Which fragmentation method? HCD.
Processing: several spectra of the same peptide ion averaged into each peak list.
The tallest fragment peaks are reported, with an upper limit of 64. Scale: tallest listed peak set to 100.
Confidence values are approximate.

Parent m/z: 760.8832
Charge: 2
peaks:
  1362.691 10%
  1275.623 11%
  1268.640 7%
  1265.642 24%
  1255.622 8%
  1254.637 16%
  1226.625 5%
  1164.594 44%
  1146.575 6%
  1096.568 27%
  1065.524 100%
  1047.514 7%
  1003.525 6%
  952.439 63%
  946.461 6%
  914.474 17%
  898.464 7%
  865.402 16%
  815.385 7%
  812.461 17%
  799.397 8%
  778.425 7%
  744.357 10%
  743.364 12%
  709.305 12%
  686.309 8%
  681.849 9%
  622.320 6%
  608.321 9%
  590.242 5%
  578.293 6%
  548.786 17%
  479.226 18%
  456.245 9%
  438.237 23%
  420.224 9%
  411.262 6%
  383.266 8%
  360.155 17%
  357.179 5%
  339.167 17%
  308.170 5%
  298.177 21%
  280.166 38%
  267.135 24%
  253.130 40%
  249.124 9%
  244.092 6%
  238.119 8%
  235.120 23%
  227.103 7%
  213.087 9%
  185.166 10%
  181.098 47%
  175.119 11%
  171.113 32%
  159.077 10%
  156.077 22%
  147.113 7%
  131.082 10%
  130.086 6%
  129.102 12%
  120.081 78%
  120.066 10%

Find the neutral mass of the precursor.
Applying (m/z − 1.00728) × 2 yields 1519.752 Da.

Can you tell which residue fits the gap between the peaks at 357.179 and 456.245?
The observed gap, 99.066, agrees with the residue mass of valine (V), 99.068.

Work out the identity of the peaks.
120.07 -> y1, 120.08 -> F immonium, 131.08 -> a2, 159.08 -> b2, 227.10 -> int. PE, 238.12 -> b3-H2O, 249.12 -> y2-H2O, 267.14 -> y2, 280.17 -> int. PTV-H2O, 298.18 -> int. PTV, 339.17 -> b4-H2O, 357.18 -> b4, 411.26 -> int. PTVI, 438.24 -> b5-H2O, 456.25 -> b5, 590.24 -> int. PESEF, 681.85 -> y12++, 709.31 -> y6, 812.46 -> b8, 865.40 -> y7, 952.44 -> y8, 1047.51 -> y9-H2O, 1065.52 -> y9, 1146.58 -> y10-H2O, 1164.59 -> y10, 1226.63 -> a12, 1254.64 -> b12, 1255.62 -> b12 M+1, 1265.64 -> y11, 1362.69 -> y12

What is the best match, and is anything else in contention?
GTPTVISRPESEFT
Assignment confidence: 0.99